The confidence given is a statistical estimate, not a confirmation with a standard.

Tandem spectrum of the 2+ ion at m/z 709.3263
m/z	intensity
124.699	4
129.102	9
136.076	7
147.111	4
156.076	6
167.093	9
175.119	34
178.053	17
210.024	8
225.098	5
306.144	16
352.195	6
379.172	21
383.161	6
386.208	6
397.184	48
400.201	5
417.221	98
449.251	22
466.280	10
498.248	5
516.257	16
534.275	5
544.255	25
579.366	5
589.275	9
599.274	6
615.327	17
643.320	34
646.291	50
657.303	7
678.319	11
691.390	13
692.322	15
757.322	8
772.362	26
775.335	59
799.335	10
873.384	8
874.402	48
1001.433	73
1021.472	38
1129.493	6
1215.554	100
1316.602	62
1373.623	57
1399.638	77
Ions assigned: 175.119 is y1; 417.221 is y4; 589.275 is y6; 646.291 is y7; 775.335 is y8; 874.402 is y9; 1021.472 is y10; 1215.554 is y11; 1316.602 is y12; 397.184 is b3; 544.255 is b4; 643.320 is b5; 772.362 is b6; 1001.433 is b9; 1129.493 is b11; 757.322 is y8-H2O; 599.274 is y11-H2O++; 379.172 is b3-H2O; 516.257 is a4; 615.327 is a5
Best match: TTH[Carbamidomethyl]FVEGGDAGNR, likely; or [Carbamidomethyl]-TTHFVEGGDAGNR, long shot
The doubt is over which residue is modified.

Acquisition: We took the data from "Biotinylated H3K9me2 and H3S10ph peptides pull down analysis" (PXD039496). The sample derives from Mus musculus. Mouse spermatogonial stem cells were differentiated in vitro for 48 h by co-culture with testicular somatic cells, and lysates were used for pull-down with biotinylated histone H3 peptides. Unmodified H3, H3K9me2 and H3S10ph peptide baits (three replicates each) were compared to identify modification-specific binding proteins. Sample details: strain: EGFP-SSC cell line; material: spermatogonial stem cell lysate; treatment: H3K9me2 peptide bait; time: 48 h differentiation co-culture; extract: biotin-streptavidin peptide pull-down, on-bead digest. Digestion was done with trypsin. The experiment used Orbitrap Fusion Lumos as its mass spectrometer. The peak lists were processed by MaxQuant, which moves fragments of known charge to their 1+ m/z.